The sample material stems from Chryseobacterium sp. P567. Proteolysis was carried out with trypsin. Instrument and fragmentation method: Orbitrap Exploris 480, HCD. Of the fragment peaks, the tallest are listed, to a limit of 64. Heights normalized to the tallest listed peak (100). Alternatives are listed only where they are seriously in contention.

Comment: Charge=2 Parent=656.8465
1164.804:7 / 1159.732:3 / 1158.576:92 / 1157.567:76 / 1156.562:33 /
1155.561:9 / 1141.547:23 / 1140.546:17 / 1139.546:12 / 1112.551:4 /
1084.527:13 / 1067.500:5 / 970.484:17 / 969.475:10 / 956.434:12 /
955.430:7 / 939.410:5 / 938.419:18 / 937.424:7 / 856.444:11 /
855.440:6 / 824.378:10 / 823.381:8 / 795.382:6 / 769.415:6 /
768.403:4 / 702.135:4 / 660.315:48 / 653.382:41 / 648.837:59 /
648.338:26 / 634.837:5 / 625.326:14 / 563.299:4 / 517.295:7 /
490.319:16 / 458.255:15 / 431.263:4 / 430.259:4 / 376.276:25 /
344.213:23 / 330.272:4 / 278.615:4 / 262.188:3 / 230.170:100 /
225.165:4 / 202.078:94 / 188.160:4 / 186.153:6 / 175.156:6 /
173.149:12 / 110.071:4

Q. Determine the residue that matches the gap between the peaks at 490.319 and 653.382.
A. It works out to 163.063, which fits tyrosine (Y) (residue mass 163.063).

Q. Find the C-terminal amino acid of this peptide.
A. K, lysine.

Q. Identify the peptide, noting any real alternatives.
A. [TMT6plex]-NNSDYNK[TMT6plex], probability 0.99

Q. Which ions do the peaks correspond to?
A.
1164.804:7 none / 1159.732:3 none / 1158.576:92 none / 1157.567:76 none / 1156.562:33 none /
1155.561:9 none / 1141.547:23 none / 1140.546:17 none / 1139.546:12 none / 1112.551:4 none /
1084.527:13 none / 1067.500:5 none / 970.484:17 none / 969.475:10 y6 / 956.434:12 none /
955.430:7 none / 939.410:5 none / 938.419:18 none / 937.424:7 b6 / 856.444:11 none /
855.440:6 y5 / 824.378:10 none / 823.381:8 b5 / 795.382:6 a5 / 769.415:6 none /
768.403:4 y4 / 702.135:4 none / 660.315:48 b4 / 653.382:41 y3 / 648.837:59 none /
648.338:26 parent-NH3++ / 634.837:5 none / 625.326:14 none / 563.299:4 none / 517.295:7 a3 /
490.319:16 y2 / 458.255:15 b2 / 431.263:4 none / 430.259:4 a2 / 376.276:25 y1 /
344.213:23 b1 / 330.272:4 none / 278.615:4 none / 262.188:3 none / 230.170:100 cleaved tag /
225.165:4 none / 202.078:94 none / 188.160:4 none / 186.153:6 none / 175.156:6 none /
173.149:12 none / 110.071:4 none